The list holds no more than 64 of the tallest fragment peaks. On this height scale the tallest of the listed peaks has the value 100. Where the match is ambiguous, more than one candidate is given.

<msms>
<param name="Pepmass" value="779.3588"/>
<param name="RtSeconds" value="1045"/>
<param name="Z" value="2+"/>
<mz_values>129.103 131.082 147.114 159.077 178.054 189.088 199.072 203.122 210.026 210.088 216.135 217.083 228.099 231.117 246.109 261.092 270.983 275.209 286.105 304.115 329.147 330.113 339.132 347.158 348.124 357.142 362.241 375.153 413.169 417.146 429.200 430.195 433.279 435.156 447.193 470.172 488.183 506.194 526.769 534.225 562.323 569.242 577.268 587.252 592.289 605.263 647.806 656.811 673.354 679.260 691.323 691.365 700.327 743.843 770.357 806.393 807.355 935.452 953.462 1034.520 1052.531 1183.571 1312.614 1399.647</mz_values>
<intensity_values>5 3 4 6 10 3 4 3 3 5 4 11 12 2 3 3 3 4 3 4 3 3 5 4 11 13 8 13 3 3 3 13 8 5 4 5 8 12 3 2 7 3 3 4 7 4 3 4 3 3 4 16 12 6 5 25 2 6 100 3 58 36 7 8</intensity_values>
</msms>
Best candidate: ASSEMVFDEEASKK, 99%
Error: +0.1 ppm | Bond coverage: 13 of 13 | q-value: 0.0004 | Source protein: RNA polymerase alpha subunit C-terminal domain-containing protein (KsCSTR_05280, Q1Q053) | Species: Kuenenia stuttgartiensis | Residues whose order the peaks leave open: none
Peaks accounted for: {"129.103": "y1-H2O", "131.082": "a2", "147.114": "y1", "159.077": "b2", "189.088": "internal-SE-CO", "199.072": "internal-SE-H2O", "203.122": "internal-MV-CO", "216.135": "internal-SK", "217.083": "internal-SE", "228.099": "b3-H2O", "231.117": "internal-MV", "246.109": "b3", "261.092": "internal-EM", "275.209": "y2", "286.105": "internal-SSE-H2O", "304.115": "internal-SSE", "330.113": "internal-SEM-H2O", "347.158": "a4", "348.124": "internal-SEM", "357.142": "b4-H2O", "362.241": "y3", "375.153": "b4", "433.279": "y4", "435.156": "internal-SSEM", "447.193": "internal-SEMV", "488.183": "b5-H2O", "506.194": "b5", "526.769": "y9++", "562.323": "y5", "577.268": "a6", "587.252": "b6-H2O", "592.289": "y10++", "605.263": "b6", "647.806": "y11-H2O++", "656.811": "y11++", "673.354": "y6-H2O", "691.323": "y12-H2O++", "691.365": "y6", "700.327": "y12++", "743.843": "y13++", "770.357": "p-H2O++", "806.393": "y7", "935.452": "y8-H2O", "953.462": "y8", "1034.520": "y9-H2O", "1052.531": "y9", "1183.571": "y10", "1312.614": "y11", "1399.647": "y12"}

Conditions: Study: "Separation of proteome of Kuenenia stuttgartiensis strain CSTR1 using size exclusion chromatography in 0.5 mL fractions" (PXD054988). Species of origin: Candidatus Kuenenia stuttgartensis. The sample: run type: fraction series; strain: CSTR1; material: cell extract; extract: size exclusion fraction F4 (0.5 mL); fraction: F4. Protease: trypsin. Mass spectrometer Orbitrap Fusion, fragmentation HCD.